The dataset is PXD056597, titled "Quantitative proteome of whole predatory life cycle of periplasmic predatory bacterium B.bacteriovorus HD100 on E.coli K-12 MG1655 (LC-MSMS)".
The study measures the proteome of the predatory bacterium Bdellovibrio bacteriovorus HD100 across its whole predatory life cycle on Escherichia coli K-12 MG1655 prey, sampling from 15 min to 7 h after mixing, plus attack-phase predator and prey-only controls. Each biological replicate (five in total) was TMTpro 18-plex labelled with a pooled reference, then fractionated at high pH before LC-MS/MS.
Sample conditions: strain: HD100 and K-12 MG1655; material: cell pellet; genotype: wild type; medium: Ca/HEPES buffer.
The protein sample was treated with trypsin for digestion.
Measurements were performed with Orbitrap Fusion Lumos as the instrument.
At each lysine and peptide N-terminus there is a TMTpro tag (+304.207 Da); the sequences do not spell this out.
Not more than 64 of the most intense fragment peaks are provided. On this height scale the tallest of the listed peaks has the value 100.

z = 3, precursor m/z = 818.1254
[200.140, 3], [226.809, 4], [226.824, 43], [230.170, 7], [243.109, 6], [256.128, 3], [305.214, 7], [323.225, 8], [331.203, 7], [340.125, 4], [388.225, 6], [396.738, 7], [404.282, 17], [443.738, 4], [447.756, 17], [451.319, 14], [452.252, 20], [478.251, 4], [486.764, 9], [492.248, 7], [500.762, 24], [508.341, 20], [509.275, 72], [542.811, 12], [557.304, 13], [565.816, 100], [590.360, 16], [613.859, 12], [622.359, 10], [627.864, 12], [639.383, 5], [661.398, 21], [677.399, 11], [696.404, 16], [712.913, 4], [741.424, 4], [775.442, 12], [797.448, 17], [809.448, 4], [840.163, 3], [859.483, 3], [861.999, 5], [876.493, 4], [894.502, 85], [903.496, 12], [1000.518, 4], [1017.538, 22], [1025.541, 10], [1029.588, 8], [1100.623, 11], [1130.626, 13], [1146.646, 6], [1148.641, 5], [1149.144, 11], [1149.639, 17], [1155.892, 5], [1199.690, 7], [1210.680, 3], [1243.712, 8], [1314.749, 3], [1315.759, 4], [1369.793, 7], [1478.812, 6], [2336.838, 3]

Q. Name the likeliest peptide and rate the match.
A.
* VWANQNLLALMPTGMGK (almost certain, 99%)

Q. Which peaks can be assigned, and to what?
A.
* 256.128 = int(PTG)
* 305.214 = whole tag
* 404.282 = b1
* 447.756 = y6^2
* 451.319 = y1
* 508.341 = y2
* 590.360 = b2
* 622.359 = y3-NH3
* 639.383 = y3
* 661.398 = b3
* 696.404 = y4
* 775.442 = b4
* 797.448 = y5
* 876.493 = y6-H2O
* 894.502 = y6
* 903.496 = b5
* 1000.518 = b6-NH3
* 1017.538 = b6
* 1025.541 = y7
* 1130.626 = b7
* 1243.712 = b8
* 1314.749 = b9
* 1315.759 = b9 13C